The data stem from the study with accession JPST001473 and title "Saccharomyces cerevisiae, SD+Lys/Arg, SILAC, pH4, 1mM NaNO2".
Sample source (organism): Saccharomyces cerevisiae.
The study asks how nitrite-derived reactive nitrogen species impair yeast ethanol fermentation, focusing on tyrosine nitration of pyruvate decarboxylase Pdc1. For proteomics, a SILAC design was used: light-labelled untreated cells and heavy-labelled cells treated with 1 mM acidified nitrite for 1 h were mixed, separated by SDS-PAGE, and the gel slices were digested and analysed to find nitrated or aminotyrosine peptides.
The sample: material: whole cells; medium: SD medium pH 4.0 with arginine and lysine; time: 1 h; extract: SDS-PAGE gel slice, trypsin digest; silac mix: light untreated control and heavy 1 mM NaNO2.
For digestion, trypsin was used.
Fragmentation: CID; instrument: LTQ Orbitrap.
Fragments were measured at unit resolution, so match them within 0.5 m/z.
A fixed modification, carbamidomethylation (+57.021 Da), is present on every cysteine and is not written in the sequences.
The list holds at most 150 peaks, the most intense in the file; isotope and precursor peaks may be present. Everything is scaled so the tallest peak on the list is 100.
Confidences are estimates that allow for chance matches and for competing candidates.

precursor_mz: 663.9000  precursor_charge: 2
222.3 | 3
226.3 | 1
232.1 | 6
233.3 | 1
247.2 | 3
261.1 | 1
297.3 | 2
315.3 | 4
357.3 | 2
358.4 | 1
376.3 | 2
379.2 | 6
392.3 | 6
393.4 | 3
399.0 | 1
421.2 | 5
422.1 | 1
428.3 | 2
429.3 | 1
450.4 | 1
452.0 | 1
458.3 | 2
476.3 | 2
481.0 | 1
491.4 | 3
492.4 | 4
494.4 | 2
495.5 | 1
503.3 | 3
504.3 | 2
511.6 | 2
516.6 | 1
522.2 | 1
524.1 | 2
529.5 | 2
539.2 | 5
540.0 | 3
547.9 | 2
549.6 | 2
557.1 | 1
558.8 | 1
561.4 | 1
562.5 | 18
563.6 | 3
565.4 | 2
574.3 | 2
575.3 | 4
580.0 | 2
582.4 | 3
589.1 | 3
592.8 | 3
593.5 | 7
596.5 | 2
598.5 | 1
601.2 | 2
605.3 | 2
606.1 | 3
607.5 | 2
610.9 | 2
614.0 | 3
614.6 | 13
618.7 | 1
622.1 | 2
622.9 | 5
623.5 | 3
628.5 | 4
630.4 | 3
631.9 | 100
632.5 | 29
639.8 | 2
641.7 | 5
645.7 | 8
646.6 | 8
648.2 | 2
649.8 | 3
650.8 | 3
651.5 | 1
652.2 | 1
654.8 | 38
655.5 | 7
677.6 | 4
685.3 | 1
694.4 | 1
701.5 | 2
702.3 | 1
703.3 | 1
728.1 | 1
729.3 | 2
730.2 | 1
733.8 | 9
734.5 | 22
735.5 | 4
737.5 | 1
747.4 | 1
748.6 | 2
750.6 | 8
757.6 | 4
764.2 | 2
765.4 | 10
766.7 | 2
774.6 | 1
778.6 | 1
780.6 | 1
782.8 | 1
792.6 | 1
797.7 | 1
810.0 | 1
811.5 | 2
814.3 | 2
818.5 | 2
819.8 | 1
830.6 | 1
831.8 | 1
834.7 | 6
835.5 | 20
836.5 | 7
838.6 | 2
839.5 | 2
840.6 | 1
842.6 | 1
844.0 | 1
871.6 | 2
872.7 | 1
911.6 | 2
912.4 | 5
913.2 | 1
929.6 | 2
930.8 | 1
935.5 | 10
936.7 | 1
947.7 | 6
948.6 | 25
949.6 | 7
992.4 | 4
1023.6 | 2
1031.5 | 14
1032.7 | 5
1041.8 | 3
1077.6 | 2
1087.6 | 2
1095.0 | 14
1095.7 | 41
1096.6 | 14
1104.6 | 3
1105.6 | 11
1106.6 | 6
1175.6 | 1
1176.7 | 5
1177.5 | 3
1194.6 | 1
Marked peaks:
y11+	1095.7
parent-H2O++	654.8
b6-H2O+	632.5
y10+	948.6
y8+	734.5
y9+	835.5
y6+	562.5
y11+ isotope	1096.6
y12++	614.6
b11+	1105.6
b7+	765.4
b9+	935.5
b8+	836.5
y10+ isotope	949.6
b5+	593.5
y4+	392.3
b2+	232.1
b11+ isotope	1106.6
b3+	379.2
b12+	1176.7
y8+ isotope	735.5
b5-H2O+	575.3
b4+	492.4
y7+	677.6
y5+	491.4
b12+ isotope	1177.5
y2+	222.3
y6+ isotope	563.6
Proposed sequence: VK(+4.03)M(+15.99)LTGDAVGIAK(+4.03)
ID confidence: firm, 99%
Lower-ranked matches: none found
Calculated monoisotopic mass: 1325.7828 Da | Precursor mass error: +2.0 ppm | Bonds covered: 11 of 12 | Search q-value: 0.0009 | Source protein: Plasma membrane ATPase 1 (PMA1, P05030) | Protein positions: 554-566 | Organism: Saccharomyces cerevisiae | Precursor neutral mass: 1325.785 Da